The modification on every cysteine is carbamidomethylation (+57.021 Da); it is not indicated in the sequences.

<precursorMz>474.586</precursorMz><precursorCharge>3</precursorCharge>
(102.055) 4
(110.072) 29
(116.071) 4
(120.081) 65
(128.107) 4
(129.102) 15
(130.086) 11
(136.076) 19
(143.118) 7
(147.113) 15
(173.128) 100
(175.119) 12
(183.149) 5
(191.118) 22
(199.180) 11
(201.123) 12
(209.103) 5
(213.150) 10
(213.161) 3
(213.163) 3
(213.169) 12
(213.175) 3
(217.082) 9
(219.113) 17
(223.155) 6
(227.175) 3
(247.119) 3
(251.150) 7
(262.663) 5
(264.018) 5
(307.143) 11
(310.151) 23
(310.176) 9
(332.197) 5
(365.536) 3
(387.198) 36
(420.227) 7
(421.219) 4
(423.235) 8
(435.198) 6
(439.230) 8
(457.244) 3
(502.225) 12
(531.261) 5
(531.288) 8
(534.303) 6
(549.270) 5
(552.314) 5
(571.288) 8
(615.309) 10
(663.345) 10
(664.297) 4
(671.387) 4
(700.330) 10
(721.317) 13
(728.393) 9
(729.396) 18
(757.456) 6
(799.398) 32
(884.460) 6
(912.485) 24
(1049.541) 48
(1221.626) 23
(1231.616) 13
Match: SLTAHIVENFYK
P(correct): 99%
Formula: C66H100N16O19; Theoretical neutral mass: 1420.7351 Da; Backbone bonds with an ion: 9 of 11; Observed mass: 1420.736 Da; Stretches of unproven order: S1-L2, T3-A4
Ion assignments: 147.113 = y1 | 310.176 = y2 | 457.244 = y3 | 571.288 = y4 | 700.330 = y5 | 799.398 = y6 | 912.485 = y7 | 1049.541 = y8 | 1221.626 = y10 | 201.123 = b2 | 129.102 = y1-H2O | 130.086 = y1-NH3 | 173.128 = a2 | 209.103 = internal AH | 213.161 = internal IV | 223.155 = internal HI-CO | 251.150 = internal HI | 310.151 = internal TAH | 423.235 = internal LTAH | 102.055 = Imm-E | 110.072 = Imm-H | 120.081 = Imm-F | 136.076 = Imm-Y

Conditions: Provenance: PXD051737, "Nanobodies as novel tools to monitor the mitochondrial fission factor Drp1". organism=Homo sapiens. Sample details: strain: HEK293; material: cell lysate pull-down (bound fraction); extract: nanotrap immunoprecipitation. The proteins underwent trypsin digestion. Instrument of acquisition: Q Exactive HF. Fragments with a clear isotope pattern were recalculated as singly charged ions.